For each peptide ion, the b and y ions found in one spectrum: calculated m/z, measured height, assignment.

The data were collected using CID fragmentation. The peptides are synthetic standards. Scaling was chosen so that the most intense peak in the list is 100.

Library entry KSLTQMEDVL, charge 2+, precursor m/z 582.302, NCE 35
216.134 1 b_2
231.170 5 y_2
329.218 4 b_3
345.186 1 b_6(2+)
346.197 3 y_3
409.707 1 b_7(2+)
430.266 14 b_4
467.221 22 b_8(2+)
475.240 11 y_4
516.755 100 b_9(2+)
558.325 14 b_5
606.280 7 y_5
689.365 12 b_6
734.339 5 y_6
818.408 17 b_7
835.387 6 y_7
933.435 42 b_8
948.471 1 y_8
1032.503 58 b_9
1035.503 2 y_9

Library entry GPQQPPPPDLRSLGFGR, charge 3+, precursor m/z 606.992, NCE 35
175.119 1 y_1
190.108 1 y_3(2+)
218.619 1 y_4(2+)
232.140 1 y_2
275.161 1 y_5(2+)
283.140 2 b_3
379.209 1 y_3
411.199 14 b_4
436.230 1 y_4
453.269 21 y_8(2+)
508.251 1 b_5
510.783 1 y_9(2+)
559.309 1 y_10(2+)
592.315 1 b_11(2+)
607.836 1 y_11(2+)
636.346 1 y_6
656.362 8 y_12(2+)
692.373 1 b_13(2+)
702.357 1 b_7
704.888 100 y_13(2+)
768.918 9 y_14(2+)
792.448 1 y_7
794.418 1 b_15(2+)
799.410 1 b_8
822.928 1 b_16(2+)
832.947 2 y_15(2+)
881.473 1 y_16(2+)
905.532 1 y_8
914.437 5 b_9
1020.559 1 y_9
1027.521 1 b_10
1117.611 1 y_10
1214.664 1 y_11
1270.654 1 b_12

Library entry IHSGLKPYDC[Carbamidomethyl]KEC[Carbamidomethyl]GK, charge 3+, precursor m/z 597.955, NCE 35
198.106 1 b_4(2+)
204.134 1 y_2
247.107 1 y_4(2+)
251.150 21 b_2
311.155 1 y_5(2+)
338.182 2 b_3
364.165 3 y_3
367.221 1 b_7(2+)
391.170 13 y_6(2+)
395.204 1 b_4
448.684 1 y_7(2+)
448.753 1 b_8(2+)
493.208 3 y_4
506.267 2 b_9(2+)
508.288 2 b_5
530.215 2 y_8(2+)
578.742 11 y_9(2+)
586.282 41 b_10(2+)
621.302 1 y_5
636.383 2 b_6
642.789 4 y_10(2+)
650.329 1 b_11(2+)
699.331 1 y_11(2+)
714.851 2 b_12(2+)
727.842 18 y_12(2+)
733.436 2 b_7
771.358 100 y_13(2+)
781.333 5 y_6
794.866 2 b_13(2+)
823.377 4 b_14(2+)
839.887 1 y_14(2+)
896.360 2 y_7
896.499 2 b_8
1011.526 4 b_9
1059.423 1 y_8
1156.476 5 y_9
1171.556 1 b_10
1284.571 1 y_10
1397.655 1 y_11

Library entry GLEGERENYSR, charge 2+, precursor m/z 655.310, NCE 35
262.151 5 y_2
300.155 1 b_3
357.177 2 b_4
386.185 1 b_7(2+)
412.704 38 y_6(2+)
425.214 9 y_3
443.207 2 b_8(2+)
477.225 3 y_7(2+)
486.219 2 b_5
505.736 100 y_8(2+)
524.738 4 b_9(2+)
539.257 30 y_4
568.254 2 b_10(2+)
570.257 9 y_9(2+)
626.799 4 y_10(2+)
642.321 9 b_6
668.300 15 y_5
771.363 14 b_7
824.401 1 y_6
885.406 9 b_8
953.444 1 y_7
1010.465 1 y_8
1048.469 11 b_9
1135.501 22 b_10
1139.508 1 y_9

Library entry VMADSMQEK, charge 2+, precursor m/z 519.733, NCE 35
147.113 1 y_1
231.116 24 b_2
276.155 1 y_2
302.153 4 b_3
369.160 1 y_6(2+)
404.214 2 y_3
404.679 2 y_7(2+)
417.180 4 b_4
470.199 6 y_8(2+)
504.212 1 b_5
535.254 2 y_4
622.286 8 y_5
635.253 1 b_6
737.313 13 y_6
763.311 1 b_7
808.351 100 y_7
892.354 1 b_8
939.391 6 y_8

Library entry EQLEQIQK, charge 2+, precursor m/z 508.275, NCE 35
147.113 10 y_1
258.108 20 b_2
275.171 26 y_2
371.193 12 b_3
379.724 20 y_6(2+)
388.255 38 y_3
443.753 2 y_7(2+)
500.235 60 b_4
516.314 100 y_4
628.294 14 b_5
645.357 84 y_5
741.378 9 b_6
758.441 57 y_6
869.436 8 b_7
886.499 1 y_7

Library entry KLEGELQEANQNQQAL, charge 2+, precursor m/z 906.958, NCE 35
331.198 3 y_3
371.229 7 b_3
428.250 3 b_4
459.256 3 y_4
464.243 1 b_8(2+)
557.293 16 b_5
573.299 8 y_5
670.377 25 b_6
677.833 2 b_12(2+)
701.358 7 y_6
741.863 10 b_13(2+)
798.436 44 b_7
805.892 54 b_14(2+)
815.401 37 y_7
841.411 100 b_15(2+)
886.438 18 y_8
927.478 33 b_8
998.515 50 b_9
1015.480 25 y_9
1112.558 22 b_10
1143.539 19 y_10
1240.617 28 b_11
1256.623 10 y_11
1354.660 14 b_12
1385.666 1 y_12
1442.687 7 y_13
1482.718 20 b_13
1571.730 3 y_14
1684.814 1 y_15

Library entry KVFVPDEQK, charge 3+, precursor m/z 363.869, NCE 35
138.089 1 y_2(2+)
147.113 3 y_1
188.123 1 b_3(2+)
202.611 1 y_3(2+)
228.171 1 b_2
237.657 3 b_4(2+)
260.124 2 y_4(2+)
275.171 1 y_2
286.184 5 b_5(2+)
308.650 100 y_5(2+)
343.697 17 b_6(2+)
358.185 23 y_6(2+)
375.239 14 b_3
404.214 4 y_3
408.219 2 b_7(2+)
431.719 5 y_7(2+)
472.248 9 b_8(2+)
474.307 51 b_4
481.253 6 y_8(2+)
519.241 13 y_4
571.360 1 b_5
616.294 22 y_5
686.387 1 b_6
715.362 1 y_6
815.430 1 b_7
862.430 1 y_7

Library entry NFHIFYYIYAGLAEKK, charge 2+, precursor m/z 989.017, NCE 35
399.178 18 b_3
404.250 3 y_3
440.250 2 y_8(2+)
475.287 4 y_4
512.262 24 b_4
549.774 3 b_8(2+)
578.324 3 y_10(2+)
588.372 4 y_5
631.306 4 b_9(2+)
645.393 8 y_6
659.330 15 b_5
695.335 9 b_11(2+)
716.430 14 y_7
733.390 6 y_12(2+)
787.396 11 b_13(2+)
822.393 54 b_6
851.917 7 b_14(2+)
858.461 100 y_14(2+)
879.493 16 y_8
915.964 22 b_15(2+)
931.996 9 y_15(2+)
1098.541 10 b_8
1155.641 19 y_10
1261.604 13 b_9
1318.704 25 y_11
1332.641 6 b_10
1389.663 5 b_11
1465.773 45 y_12
1502.747 6 b_12
1573.784 2 b_13
1578.857 10 y_13
1702.826 6 b_14
1715.916 2 y_14
1830.921 2 b_15

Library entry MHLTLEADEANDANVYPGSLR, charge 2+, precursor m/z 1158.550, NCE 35
375.235 1 y_3
382.191 5 b_3
432.257 2 y_4
483.238 2 b_4
529.309 95 y_5
546.278 1 y_10(2+)
596.323 6 b_5
613.280 1 b_11(2+)
638.818 1 y_12(2+)
692.373 99 y_6
706.312 1 b_13(2+)
725.365 14 b_6
760.852 1 y_14(2+)
791.441 14 y_7
796.371 13 y_15(2+)
796.402 13 b_7
860.892 1 y_16(2+)
894.399 1 b_16(2+)
905.484 22 y_8
911.429 21 b_8
917.434 1 y_17(2+)
942.925 1 b_17(2+)
976.521 32 y_9
1014.952 1 b_19(2+)
1040.472 20 b_9
1091.548 14 y_10
1093.030 8 y_20(2+)
1111.509 26 b_10
1205.591 24 y_11
1225.552 9 b_11
1276.628 26 y_12
1340.579 23 b_12
1405.671 23 y_13
1411.616 21 b_13
1520.698 25 y_14
1525.659 13 b_14
1591.735 24 y_15
1624.727 93 b_15
1720.777 20 y_16
1787.791 100 b_16
1833.861 8 y_17
1884.843 3 b_17
1934.909 13 y_18
1941.865 1 b_18

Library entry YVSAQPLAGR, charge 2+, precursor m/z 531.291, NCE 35
175.119 1 y_1
232.140 5 y_2
257.161 1 y_5(2+)
263.139 28 b_2
303.178 3 y_3
321.190 1 y_6(2+)
350.171 6 b_3
400.225 5 y_8(2+)
416.262 1 y_4
421.208 4 b_4
513.314 66 y_5
549.267 24 b_5
641.373 22 y_6
646.320 1 b_6
712.410 9 y_7
759.404 3 b_7
799.442 100 y_8
830.441 5 b_8
887.462 1 b_9
898.510 1 y_9

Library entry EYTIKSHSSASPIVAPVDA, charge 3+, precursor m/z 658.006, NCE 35
205.082 3 y_2
293.113 1 b_2
304.150 1 y_3
318.174 1 b_5(2+)
394.161 1 b_3
401.203 23 y_4
430.219 1 b_7(2+)
472.240 16 y_5
507.245 1 b_4
517.251 1 b_9(2+)
571.309 2 y_6
596.286 2 b_11(2+)
625.822 2 y_13(2+)
635.340 1 b_5
644.812 1 b_12(2+)
669.338 1 y_14(2+)
684.393 1 y_7
701.354 3 b_13(2+)
722.372 1 b_6
733.386 1 y_15(2+)
750.888 43 b_14(2+)
781.445 1 y_8
786.407 100 b_15(2+)
789.928 1 y_16(2+)
859.431 1 b_7
868.477 1 y_9
921.983 1 y_18(2+)
939.515 1 y_10
1026.547 1 y_11
1033.495 1 b_9
1104.532 1 b_10
1113.579 1 y_12
1191.564 1 b_11

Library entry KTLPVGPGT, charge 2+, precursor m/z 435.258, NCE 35
177.087 1 y_2
230.150 6 b_2
270.181 1 b_5(2+)
274.140 12 y_3
331.161 28 y_4
343.234 70 b_3
347.218 1 b_7(2+)
375.729 3 b_8(2+)
430.230 1 y_5
440.287 1 b_4
527.282 100 y_6
539.355 34 b_5
596.377 14 b_6
640.366 10 y_7
693.429 1 b_7
741.414 1 y_8
750.451 6 b_8